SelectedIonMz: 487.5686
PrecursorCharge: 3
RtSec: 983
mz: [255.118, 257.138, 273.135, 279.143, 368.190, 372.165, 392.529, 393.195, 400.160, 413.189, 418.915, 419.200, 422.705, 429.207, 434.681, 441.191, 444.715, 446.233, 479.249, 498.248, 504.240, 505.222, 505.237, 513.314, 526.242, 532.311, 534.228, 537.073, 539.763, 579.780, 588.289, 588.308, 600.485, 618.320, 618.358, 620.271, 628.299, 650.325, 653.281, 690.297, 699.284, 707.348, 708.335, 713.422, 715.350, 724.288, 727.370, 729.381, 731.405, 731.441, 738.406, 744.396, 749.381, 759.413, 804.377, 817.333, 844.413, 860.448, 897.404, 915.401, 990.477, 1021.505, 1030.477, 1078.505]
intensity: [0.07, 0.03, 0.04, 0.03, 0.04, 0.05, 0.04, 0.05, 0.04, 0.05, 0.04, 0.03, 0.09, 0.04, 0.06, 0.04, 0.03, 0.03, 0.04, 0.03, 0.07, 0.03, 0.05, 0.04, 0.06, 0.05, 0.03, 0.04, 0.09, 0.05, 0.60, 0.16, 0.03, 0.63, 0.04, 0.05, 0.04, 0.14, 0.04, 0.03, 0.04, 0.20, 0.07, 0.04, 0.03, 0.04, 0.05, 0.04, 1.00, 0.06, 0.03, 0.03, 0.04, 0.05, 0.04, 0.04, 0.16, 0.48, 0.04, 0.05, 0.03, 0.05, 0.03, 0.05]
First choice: DGIPAYHGFGGQNK - high
Modifications: none; Molecular formula: C65H93N19O20; Matched intensity: 28%; Bonds covered: 7 of 13; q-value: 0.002; Precursor neutral mass: 1459.684 Da; Order taken from the database: D1-I3, F9-G10, G11-K14
Assignments:
y4: 446.233
y6: 650.325
y7: 707.348
y8: 844.413
y8++: 422.705
y9++: 504.240
y10: 1078.505
y10++: 539.763
y11++: 588.289
y4-NH3: 429.207
y11-NH3++: 579.780
int(AYH): 372.165
int(YHGF): 505.222
int(PAYHG): 526.242

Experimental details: Species listed for the study: Pichia kudriavzevii and Pichia kluyveri. Recorded for this sample: material: cells from culture; treatment: mono-culture. Proteins were subjected to digestion with trypsin. Instrument: timsTOF Pro.